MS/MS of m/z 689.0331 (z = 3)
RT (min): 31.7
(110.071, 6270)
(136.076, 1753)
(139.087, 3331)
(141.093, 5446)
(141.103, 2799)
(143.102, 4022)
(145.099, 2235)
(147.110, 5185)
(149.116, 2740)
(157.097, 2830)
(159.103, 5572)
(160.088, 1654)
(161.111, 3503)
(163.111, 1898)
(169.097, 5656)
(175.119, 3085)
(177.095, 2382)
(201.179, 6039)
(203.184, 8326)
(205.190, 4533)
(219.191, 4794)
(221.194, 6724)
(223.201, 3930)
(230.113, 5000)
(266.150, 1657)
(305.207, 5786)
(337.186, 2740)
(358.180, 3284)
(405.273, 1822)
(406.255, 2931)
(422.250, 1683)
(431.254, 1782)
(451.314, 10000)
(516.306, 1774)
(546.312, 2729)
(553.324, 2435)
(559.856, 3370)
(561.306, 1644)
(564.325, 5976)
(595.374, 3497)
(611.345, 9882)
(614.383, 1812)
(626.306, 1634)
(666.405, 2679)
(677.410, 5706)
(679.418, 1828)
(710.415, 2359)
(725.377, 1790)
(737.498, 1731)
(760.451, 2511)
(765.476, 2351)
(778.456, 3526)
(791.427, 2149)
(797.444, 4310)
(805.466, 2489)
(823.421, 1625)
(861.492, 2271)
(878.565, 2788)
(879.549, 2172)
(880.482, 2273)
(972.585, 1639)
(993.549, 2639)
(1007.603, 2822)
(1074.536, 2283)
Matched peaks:
451.314 y1
611.345 y2
710.415 y3
797.444 y4
406.255 b1
564.325 b3
677.410 b4
778.456 b5
993.549 b7
880.482 y5-CH4SO
546.312 b3-H2O
760.451 b5-H2O
861.492 b6-H2O
Rank 1: (itraq8)-TGTLTTNQM(ox)SVC(cam)K(itraq8) (prob. 99%)
Modifications: an iTRAQ 8-plex tag on the N-terminus, oxidation on M9, carbamidomethylation on C12 and an iTRAQ 8-plex tag on K13; Formula: C71[13C]14H149N23[15N]2O29S2; Precursor error: -1.5 ppm; Explained intensity: 26%; Backbone bonds with an ion: 9 of 12; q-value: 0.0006

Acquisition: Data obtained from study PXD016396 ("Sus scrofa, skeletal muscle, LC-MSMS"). The material is from Sus scrofa domesticus. Experimental condition: run type: fraction series; strain: Duroc x Landrace x Large White crossbred; material: longissimus dorsi skeletal muscle; multiplexed diets: control (1.31% lysine), lysine deficiency (0.83% lysine), lysine rescue, pooled reference; fraction: 14. Digestion was done with trypsin. Fragmentation was carried out by HCD, with Orbitrap Fusion as the instrument.